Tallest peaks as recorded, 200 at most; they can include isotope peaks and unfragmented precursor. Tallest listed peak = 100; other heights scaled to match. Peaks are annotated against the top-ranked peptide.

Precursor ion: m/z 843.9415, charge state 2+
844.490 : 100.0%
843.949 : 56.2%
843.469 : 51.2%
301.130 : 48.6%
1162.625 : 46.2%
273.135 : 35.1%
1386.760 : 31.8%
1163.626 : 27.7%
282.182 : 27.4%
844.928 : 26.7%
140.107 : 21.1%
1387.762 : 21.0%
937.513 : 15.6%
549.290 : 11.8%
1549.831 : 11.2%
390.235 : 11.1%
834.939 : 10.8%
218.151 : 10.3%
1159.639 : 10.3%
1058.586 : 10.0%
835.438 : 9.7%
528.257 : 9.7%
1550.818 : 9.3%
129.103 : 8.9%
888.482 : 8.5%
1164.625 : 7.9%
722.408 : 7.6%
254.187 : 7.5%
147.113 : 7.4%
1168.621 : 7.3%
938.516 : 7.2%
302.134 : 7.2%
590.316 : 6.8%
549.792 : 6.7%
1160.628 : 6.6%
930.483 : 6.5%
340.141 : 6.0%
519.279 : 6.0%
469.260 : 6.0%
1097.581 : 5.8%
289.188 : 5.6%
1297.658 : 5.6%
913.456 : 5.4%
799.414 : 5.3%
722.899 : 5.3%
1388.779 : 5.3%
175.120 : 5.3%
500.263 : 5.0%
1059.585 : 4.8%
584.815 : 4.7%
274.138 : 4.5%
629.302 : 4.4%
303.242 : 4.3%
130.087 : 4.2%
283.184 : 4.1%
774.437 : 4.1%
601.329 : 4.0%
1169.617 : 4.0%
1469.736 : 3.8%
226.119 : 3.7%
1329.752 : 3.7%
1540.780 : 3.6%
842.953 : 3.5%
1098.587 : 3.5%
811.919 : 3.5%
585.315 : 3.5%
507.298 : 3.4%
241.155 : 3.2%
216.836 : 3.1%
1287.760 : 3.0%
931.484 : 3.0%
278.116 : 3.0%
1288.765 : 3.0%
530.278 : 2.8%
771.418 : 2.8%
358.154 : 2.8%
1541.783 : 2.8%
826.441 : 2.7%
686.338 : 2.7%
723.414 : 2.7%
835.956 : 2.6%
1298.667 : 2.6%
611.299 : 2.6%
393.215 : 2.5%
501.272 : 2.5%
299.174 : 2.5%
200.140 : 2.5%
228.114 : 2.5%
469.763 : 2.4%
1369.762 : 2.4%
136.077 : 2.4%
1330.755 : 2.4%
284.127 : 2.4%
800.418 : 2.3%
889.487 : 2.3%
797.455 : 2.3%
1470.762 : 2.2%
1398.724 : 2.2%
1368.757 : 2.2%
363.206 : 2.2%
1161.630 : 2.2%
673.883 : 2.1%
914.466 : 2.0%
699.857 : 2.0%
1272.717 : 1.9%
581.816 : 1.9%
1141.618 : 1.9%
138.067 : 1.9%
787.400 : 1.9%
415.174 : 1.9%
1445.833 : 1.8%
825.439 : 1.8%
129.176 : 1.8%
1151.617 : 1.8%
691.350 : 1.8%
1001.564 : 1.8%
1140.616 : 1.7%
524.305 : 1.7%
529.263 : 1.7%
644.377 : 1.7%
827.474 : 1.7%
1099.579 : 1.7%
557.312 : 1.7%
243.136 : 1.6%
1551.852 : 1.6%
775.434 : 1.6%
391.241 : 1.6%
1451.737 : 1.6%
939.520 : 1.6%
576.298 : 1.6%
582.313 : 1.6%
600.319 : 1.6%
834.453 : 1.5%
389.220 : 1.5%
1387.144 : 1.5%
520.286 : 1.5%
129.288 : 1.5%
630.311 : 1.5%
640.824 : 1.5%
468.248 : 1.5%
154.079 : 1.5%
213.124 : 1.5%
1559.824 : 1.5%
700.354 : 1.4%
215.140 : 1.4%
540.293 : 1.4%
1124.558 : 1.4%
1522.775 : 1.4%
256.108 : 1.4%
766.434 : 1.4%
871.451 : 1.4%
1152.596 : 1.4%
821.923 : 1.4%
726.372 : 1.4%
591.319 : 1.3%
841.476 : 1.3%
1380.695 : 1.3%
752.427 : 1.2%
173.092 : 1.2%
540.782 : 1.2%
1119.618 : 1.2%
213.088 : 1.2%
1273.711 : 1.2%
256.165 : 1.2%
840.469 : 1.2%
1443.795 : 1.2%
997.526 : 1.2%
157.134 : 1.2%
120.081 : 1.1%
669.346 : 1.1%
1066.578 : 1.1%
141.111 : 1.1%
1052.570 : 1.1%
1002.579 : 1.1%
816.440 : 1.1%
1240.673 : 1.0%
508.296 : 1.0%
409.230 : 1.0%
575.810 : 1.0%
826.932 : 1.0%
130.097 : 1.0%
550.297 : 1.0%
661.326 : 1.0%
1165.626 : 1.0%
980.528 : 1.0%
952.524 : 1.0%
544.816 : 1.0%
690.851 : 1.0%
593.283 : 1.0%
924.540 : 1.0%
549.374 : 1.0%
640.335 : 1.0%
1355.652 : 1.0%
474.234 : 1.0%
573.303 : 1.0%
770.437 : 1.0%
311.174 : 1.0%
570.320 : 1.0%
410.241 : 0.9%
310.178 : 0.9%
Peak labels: y1 +K = 147.113; y2 +A = 218.151; y3 +A = 289.188; y4 +T = 390.235; y5 +E = 519.279; y6 +A = 590.316; y7 +K(+56.03) = 774.437; y8 +N = 888.482; y9 +L = 1001.564; y10 +G = 1058.586; y11 +T = 1159.639; y12 +L = 1272.717; y13 +G = 1329.752; y14 +G = 1386.760; y15 +Y = 1549.831; b2 +HY = 301.130; b3 +G = 358.154; b4 +G = 415.174; b5 +L = 528.257; b6 +T = 629.302; b7 +G = 686.338; b8 +L = 799.414; b9 +N = 913.456; b10 +K(+56.03) = 1097.581; b10++ = 549.290; b11 +A = 1168.621; b11++ = 584.815; b12 +E = 1297.658; b13 +T = 1398.724; b13++ = 699.857; b14 +A = 1469.736; b15 +A = 1540.780; y1-H2O = 129.103; y1-NH3 = 130.087; y2-H2O = 200.140; y8-NH3 = 871.451; y11-H2O = 1141.618; y14-H2O = 1368.757; b3-H2O = 340.141; b6-H2O = 611.299; b10-H2O++ = 540.293; b10-NH3++ = 540.782; b11-H2O++ = 575.810; b11-NH3++ = 576.298; b12-H2O++ = 640.335; b12-NH3++ = 640.824; b13-H2O = 1380.695; b13-H2O++ = 690.851; b13-NH3++ = 691.350; b14-H2O = 1451.737; b14-H2O++ = 726.372; b15-H2O = 1522.775; a2 = 273.135; a5 = 500.263; a8 = 771.418; a11 = 1140.616; precursor-H2O++ = 834.939; precursor++ = 843.949; TA internal = 173.092; LT internal = 215.140; K(+56.03)A internal = 256.165; YGG internal = 278.116; AET-H2O internal = 284.127; NK(+56.03) internal = 299.174; AET internal = 302.134; imm(Y) = 136.077; a2 isotope = 274.138; y4 isotope = 391.241; y5 isotope = 520.286; b5 isotope = 529.263; b10++ isotope = 549.792; b10++ 2nd isotope = 550.297; b11++ isotope = 585.315; y6 isotope = 591.319; b13++ isotope = 700.354; y7 isotope = 775.434; b8 isotope = 800.418; precursor-H2O++ isotope = 835.438; y8 isotope = 889.487; b9 isotope = 914.466; y10 isotope = 1059.585; b10 isotope = 1098.587; b11 isotope = 1169.617; y12 isotope = 1273.711; b12 isotope = 1298.667; y13 isotope = 1330.755; y14-H2O isotope = 1369.762; y14 isotope = 1387.762; b15 isotope = 1541.783
Best candidate: HYGGLTGLNK(+56.03)AETAAK
Match confidence: 0.90
Next best: none found
Calculated monoisotopic mass: 1685.8737 Da | Mass error: -3.1 ppm | Share of listed intensity explained: 49% | Cleavages seen: 15 of 15 | Order not fixed by the main ion series: none

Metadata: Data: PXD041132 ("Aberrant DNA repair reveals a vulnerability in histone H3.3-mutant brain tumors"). The sample material stems from Homo sapiens. The digest was prepared with trypsin. Spectra from Q Exactive HF, fragmentation method HCD.